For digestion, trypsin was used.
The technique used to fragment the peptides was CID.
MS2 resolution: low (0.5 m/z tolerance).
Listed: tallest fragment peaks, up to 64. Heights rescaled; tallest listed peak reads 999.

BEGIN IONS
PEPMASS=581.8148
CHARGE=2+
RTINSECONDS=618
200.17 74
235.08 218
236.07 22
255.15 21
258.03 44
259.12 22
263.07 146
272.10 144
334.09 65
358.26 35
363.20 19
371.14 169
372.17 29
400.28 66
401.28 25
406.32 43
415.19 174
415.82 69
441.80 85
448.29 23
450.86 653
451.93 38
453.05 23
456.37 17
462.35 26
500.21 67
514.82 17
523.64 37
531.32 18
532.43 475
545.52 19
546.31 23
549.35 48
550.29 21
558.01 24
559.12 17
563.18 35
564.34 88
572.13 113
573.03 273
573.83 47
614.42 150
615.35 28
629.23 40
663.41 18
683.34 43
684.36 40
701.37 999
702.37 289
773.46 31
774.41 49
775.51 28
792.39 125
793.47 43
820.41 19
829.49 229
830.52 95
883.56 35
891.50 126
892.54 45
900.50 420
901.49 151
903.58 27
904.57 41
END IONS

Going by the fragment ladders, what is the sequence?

The neutral mass is 1161.615 Da for the 2+ precursor at m/z 581.8148.

The y series is read from the C-terminus and starts from water plus a proton (19.018):
y2 272.10: +253.08 = a gap that may be P + R (this step gives no order)
y3 371.14: +99.04 = V
y4 500.21: +129.07 = E
y5 614.42: +114.21 = N
y6 701.37: +86.95 = S
y7 829.49: +128.12 = K/Q
y8 900.50: +71.01 = A
Difference between MH+ and the last y ion: 262.12 = a gap that may be D + F, or D + M(+15.99), or M + M, or V + Y (this step gives no order)

b series, N-terminal residue first, counted from a proton (1.007):
b2 263.07: +262.06 = a gap that may be D + F, or D + M(+15.99), or M + M, or V + Y (this step gives no order)
b3 334.09: +71.02 = A
b4 462.35: +128.26 = K/Q
b5 549.35: +87.00 = S
b6 663.41: +114.06 = N
b7 792.39: +128.98 = E
b8 891.50: +99.11 = V
Between the last b ion and the whole peptide (MH+ - H2O): 253.11 = a gap that may be P + R (this step gives no order)

The steps fix (262.06 Da)A(K/Q)SNEV(253.08 Da), where a mass stands for residues that they leave open.

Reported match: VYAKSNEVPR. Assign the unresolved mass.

262.06: VY, 262.132 by calculation
253.08: PR, 253.154 by calculation
The whole peptide comes to 1161.614 Da, against 1161.615 measured.

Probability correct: 99%
Matched peaks:
- a2, 235.08
- y2-NH3, 255.15
- b2, 263.07
- y2, 272.10
- b3, 334.09
- y3, 371.14
- y3 iso1, 372.17
- y7++, 415.19
- y8-H2O++, 441.80
- y8++, 450.86
- b4, 462.35
- y4, 500.21
- b5-H2O, 531.32
- y9++, 532.43
- b5, 549.35
- b5 iso1, 550.29
- p-H2O++, 573.03
- y5, 614.42
- y5 iso1, 615.35
- b6, 663.41
- y6-H2O, 683.34
- y6, 701.37
- y6 iso1, 702.37
- b7-H2O, 774.41
- b7, 792.39
- b7 iso1, 793.47
- y7, 829.49
- y7 iso1, 830.52
- y8-NH3, 883.56
- b8, 891.50
- b8 iso1, 892.54
- y8, 900.50
- y8 iso1, 901.49